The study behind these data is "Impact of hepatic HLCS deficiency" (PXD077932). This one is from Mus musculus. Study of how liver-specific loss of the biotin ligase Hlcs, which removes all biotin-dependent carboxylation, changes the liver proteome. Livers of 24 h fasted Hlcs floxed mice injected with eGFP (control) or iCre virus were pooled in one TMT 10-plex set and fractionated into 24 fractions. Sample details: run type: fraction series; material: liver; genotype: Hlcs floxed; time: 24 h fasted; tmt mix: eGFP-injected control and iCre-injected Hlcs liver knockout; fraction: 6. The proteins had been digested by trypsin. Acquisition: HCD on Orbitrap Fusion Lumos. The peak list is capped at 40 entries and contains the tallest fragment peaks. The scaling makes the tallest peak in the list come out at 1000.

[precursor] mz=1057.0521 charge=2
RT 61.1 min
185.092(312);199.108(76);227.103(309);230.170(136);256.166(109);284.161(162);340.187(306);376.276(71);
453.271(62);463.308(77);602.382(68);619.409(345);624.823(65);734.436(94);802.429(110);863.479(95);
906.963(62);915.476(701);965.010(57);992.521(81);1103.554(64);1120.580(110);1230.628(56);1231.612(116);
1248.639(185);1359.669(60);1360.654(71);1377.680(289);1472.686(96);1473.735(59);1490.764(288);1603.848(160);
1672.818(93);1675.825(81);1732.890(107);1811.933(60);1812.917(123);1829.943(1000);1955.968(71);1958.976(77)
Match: (ac)-AAVPELLEQQEEDRSK(tmt)
ID confidence: confident, 99%
PTMs: acetylation on the N-terminus and a TMT 6/10/11-plex tag on K16
Chemical formula: C87[13C]4H150N23[15N]O33
Calculated monoisotopic mass: 2112.0902 Da
Intensity explained: 93%
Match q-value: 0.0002
Observed mass: 2112.090 Da
Peaks accounted for: 376.276 y1 | 463.308 y2 | 619.409 y3 | 734.436 y4 | 863.479 y5 | 992.521 y6 | 1120.580 y7 | 1248.639 y8 | 624.823 y8(2+) | 1377.680 y9 | 1490.764 y10 | 1603.848 y11 | 802.429 y11(2+) | 1732.890 y12 | 1829.943 y13 | 915.476 y13(2+) | 965.010 y14(2+) | 185.092 b2 | 284.161 b3 | 602.382 y3-NH3 | 1230.628 y8-H2O | 1231.612 y8-NH3 | 1359.669 y9-H2O | 1360.654 y9-NH3 | 1473.735 y10-NH3 | 1811.933 y13-H2O | 1812.917 y13-NH3 | 906.963 y13-NH3(2+) | 256.166 a3 | 199.108 PE-CO internal | 227.103 PE internal | 340.187 PEL internal | 453.271 PELL internal | 230.170 cleaved tag